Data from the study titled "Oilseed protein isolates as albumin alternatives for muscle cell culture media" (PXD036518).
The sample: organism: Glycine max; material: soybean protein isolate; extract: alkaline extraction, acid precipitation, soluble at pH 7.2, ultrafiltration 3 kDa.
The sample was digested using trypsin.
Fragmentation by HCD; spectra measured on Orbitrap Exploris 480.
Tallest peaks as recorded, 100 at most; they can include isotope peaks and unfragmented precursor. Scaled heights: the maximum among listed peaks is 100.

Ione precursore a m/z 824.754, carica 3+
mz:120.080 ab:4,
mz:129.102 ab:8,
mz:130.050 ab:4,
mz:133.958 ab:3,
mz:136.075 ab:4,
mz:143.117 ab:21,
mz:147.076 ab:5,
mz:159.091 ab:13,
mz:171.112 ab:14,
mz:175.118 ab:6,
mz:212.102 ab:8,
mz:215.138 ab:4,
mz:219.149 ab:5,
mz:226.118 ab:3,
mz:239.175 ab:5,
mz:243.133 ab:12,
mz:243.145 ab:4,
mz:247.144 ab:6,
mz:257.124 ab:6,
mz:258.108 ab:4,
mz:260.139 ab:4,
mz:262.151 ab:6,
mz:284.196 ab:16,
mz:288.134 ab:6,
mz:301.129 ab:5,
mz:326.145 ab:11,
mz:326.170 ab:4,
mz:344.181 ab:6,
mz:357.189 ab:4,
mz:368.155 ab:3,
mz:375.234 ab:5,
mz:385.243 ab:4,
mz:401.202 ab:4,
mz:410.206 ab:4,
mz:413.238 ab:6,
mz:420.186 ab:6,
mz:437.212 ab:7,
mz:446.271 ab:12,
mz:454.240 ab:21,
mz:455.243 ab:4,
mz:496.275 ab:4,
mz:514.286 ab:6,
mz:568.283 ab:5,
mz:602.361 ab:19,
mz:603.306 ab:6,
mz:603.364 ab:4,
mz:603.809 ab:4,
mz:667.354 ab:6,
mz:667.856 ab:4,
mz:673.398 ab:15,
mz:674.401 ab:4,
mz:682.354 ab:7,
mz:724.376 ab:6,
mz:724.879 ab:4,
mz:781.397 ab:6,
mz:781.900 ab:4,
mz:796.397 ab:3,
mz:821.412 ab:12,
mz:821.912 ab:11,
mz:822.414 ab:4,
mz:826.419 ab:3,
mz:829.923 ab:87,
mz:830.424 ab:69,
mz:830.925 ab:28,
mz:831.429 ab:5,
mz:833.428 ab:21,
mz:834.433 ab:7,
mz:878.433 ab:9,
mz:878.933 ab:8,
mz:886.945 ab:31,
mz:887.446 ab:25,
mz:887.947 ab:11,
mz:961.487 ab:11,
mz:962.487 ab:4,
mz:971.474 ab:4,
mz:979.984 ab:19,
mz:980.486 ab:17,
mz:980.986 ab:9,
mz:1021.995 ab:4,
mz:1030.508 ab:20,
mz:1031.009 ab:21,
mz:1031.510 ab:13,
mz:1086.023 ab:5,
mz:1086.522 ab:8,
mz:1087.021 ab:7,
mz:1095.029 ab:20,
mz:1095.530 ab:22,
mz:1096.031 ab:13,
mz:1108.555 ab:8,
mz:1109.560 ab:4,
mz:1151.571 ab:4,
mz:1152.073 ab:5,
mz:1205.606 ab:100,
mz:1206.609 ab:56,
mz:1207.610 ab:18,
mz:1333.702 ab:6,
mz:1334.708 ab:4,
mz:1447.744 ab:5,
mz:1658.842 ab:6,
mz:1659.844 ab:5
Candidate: GLIETWNPNNKPFQC(+57.02)AGVALSR [firm, 99%]
Mods: carbamidomethylation on C15
Theoretical neutral mass: 2471.2380 Da
Backbone bonds with an ion: 19 of 21
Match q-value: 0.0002
Source protein: Glycinin G1 (GY1, P04776)
Location: 50-71
Protein's organism: Glycine max
Cleavage: one end was not made by the enzyme
What each peak is: 120.080 imm. F, 143.117 a2, 159.091 imm. W, 171.112 b2, 175.118 y1, 212.102 NP internal, 215.138 IE-CO internal, 243.133 IE internal, 243.145 NK internal, 260.139 TW-CO internal, 262.151 y2, 284.196 b3, 288.134 TW internal, 301.129 WN internal, 326.145 NPN internal, 326.170 IET-H2O internal, 344.181 IET internal, 357.189 NNK internal, 375.234 y3, 385.243 a4, 413.238 b4, 446.271 y4, 454.240 PNNK internal, 455.243 PNNK internal M+1, 496.275 b5-H2O, 514.286 b5, 602.361 y6, 603.306 y11 2+, 603.364 y6 M+1, 603.809 y11 2+ M+1, 667.354 y12 2+, 667.856 y12 2+ M+1, 673.398 y7, 674.401 y7 M+1, 682.354 b6-H2O, 724.376 y13 2+, 724.879 y13 2+ M+1, 781.397 y14 2+, 781.900 y14 2+ M+1, 796.397 b7-H2O, 821.412 y15-NH3 2+, 821.912 y15-NH3 2+ M+1, 822.414 y15-NH3 2+ M+2, 829.923 y15 2+, 830.424 y15 2+ M+1, 830.925 y15 2+ M+2, 831.429 y15 2+ M+3, 833.428 y8, 834.433 y8 M+1, 878.433 y16-NH3 2+, 878.933 y16-NH3 2+ M+1, 886.945 y16 2+, 887.446 y16 2+ M+1, 887.947 y16 2+ M+2, 961.487 y9, 962.487 y9 M+1, 971.474 y17-NH3 2+, 979.984 y17 2+, 980.486 y17 2+ M+1, 980.986 y17 2+ M+2, 1021.995 y18-NH3 2+, 1030.508 y18 2+, 1031.009 y18 2+ M+1, 1031.510 y18 2+ M+2, 1086.023 y19-H2O 2+, 1086.522 y19-NH3 2+, 1087.021 y19-NH3 2+ M+1, 1095.029 y19 2+, 1095.530 y19 2+ M+1, 1096.031 y19 2+ M+2, 1108.555 y10, 1109.560 y10 M+1, 1151.571 y20 2+, 1152.073 y20 2+ M+1, 1205.606 y11, 1206.609 y11 M+1, 1207.610 y11 M+2, 1333.702 y12, 1334.708 y12 M+1, 1447.744 y13, 1658.842 y15, 1659.844 y15 M+1